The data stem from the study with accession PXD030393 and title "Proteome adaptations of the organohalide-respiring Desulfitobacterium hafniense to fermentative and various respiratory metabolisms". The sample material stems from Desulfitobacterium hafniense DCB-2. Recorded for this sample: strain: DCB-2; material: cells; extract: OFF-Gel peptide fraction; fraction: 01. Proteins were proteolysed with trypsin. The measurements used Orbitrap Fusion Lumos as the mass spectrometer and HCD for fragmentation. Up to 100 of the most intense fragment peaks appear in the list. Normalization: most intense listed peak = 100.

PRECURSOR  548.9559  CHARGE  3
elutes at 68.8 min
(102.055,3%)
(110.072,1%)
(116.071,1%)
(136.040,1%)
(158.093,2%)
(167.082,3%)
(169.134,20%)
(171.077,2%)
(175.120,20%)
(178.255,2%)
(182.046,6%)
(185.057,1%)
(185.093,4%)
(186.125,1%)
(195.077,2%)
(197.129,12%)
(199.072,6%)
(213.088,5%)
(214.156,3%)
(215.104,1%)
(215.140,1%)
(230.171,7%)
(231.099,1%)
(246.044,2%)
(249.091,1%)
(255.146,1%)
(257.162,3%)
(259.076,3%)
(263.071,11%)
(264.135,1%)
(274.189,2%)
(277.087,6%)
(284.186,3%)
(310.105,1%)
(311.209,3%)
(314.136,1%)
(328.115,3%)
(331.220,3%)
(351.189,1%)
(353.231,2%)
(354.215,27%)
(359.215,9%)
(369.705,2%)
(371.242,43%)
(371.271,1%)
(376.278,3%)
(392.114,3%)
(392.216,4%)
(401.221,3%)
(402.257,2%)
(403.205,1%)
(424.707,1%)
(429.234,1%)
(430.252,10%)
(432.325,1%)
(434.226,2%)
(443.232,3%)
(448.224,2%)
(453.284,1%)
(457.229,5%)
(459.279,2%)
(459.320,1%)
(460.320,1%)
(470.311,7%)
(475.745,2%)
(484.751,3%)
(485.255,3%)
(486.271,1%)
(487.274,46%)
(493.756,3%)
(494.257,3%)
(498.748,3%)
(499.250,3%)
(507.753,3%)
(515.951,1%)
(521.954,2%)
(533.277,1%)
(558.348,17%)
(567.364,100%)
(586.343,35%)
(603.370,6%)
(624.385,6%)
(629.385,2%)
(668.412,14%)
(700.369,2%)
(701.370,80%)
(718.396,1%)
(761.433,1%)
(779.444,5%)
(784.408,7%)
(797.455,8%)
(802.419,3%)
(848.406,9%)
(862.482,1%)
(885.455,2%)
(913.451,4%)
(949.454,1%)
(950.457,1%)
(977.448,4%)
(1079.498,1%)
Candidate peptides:
* [TMT6plex]-EAGVDM[Oxidation]ETPVPVR (secure, 99%)
Modified residues: a TMT 6/10/11-plex tag on the N-terminus and oxidation on M6
Error: +4.1 ppm
Intensity explained: 81%
Bonds covered: 12 of 12
Taxon: Desulfitobacterium hafniense
Order taken from the database: none
Peak identities:
102.055  immonium E
158.093  y1-NH3
169.134  int(PV-CO)
175.120  y1
186.125  y3 2+
197.129  int(PV)
213.088  int(ET-H2O)
215.104  int(VD)
230.171  intact tag
231.099  int(ET)
249.091  int(M[Oxidation]E-CO)
257.162  y2-NH3
259.076  int(M[Oxidation]E-H2O)
263.071  int(DM[Oxidation])
274.189  y2
277.087  int(M[Oxidation]E)
284.186  y5 2+
331.220  a1
353.231  y3-H2O
354.215  y3-NH3
359.215  b1
371.242  y3
392.114  int(DM[Oxidation]E)
402.257  a2
430.252  b2
453.284  y4-NH3
459.279  a3
470.311  y4
487.274  b3
558.348  a4
567.364  y5
586.343  b4
668.412  y6
701.370  b5
779.444  y7-H2O
784.408  b6-CH4SO
797.455  y7
848.406  b6
913.451  b7-CH4SO
949.454  a7
950.457  a7 isotope
977.448  b7